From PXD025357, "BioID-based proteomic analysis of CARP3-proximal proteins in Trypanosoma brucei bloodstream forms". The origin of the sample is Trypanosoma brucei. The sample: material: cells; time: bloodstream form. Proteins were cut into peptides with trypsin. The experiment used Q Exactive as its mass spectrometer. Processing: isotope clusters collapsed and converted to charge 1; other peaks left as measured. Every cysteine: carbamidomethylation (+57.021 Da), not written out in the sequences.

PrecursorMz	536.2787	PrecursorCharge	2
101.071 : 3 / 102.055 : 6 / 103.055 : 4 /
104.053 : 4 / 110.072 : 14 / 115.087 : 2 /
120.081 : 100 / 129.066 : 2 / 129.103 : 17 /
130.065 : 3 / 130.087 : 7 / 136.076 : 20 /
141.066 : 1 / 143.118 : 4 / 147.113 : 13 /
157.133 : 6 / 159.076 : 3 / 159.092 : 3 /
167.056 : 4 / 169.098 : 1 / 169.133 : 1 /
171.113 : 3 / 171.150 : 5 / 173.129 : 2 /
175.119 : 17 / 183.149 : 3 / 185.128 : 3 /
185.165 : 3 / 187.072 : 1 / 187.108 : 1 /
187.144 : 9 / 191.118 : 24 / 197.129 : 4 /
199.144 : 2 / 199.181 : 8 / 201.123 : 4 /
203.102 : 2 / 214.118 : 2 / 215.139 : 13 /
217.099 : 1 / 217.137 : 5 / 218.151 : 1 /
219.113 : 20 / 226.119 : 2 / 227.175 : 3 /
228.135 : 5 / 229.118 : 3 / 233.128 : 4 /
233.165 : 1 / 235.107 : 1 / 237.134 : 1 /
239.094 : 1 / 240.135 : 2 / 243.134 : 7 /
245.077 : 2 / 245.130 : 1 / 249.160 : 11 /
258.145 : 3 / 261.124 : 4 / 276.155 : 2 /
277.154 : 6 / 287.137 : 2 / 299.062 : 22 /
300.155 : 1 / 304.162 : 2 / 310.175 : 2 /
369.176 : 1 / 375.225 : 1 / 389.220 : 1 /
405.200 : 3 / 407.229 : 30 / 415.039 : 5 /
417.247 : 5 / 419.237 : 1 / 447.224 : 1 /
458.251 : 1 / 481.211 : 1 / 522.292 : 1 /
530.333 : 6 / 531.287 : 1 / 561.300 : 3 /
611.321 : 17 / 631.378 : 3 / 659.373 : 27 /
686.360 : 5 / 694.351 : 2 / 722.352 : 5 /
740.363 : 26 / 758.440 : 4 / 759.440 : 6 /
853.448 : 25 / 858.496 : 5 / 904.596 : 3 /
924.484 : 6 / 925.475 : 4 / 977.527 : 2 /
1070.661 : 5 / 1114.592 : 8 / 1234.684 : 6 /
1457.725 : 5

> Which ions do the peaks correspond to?
imm. E 102.055 | imm. F 120.081 | y1-H2O 129.103 | y1-NH3 130.087 | imm. Y 136.076 | y1 147.113 | int. AI-CO 157.133 | int. EG-CO 159.076 | int. AI 185.128 | int. EG 187.072 | a2 191.118 | int. IE-CO 215.139 | b2 219.113 | int. PY-CO 233.128 | int. IE 243.134 | int. FP 245.130 | int. PY 261.124 | int. IEG 300.155 | y2 310.175 | y3-H2O 389.220 | y3 407.229 | int. IEGF 447.224 | y5 611.321 | y6-H2O 722.352 | y6 740.363 | y7 853.448 | y8 924.484

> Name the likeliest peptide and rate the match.
FAIEGFPYK [99%]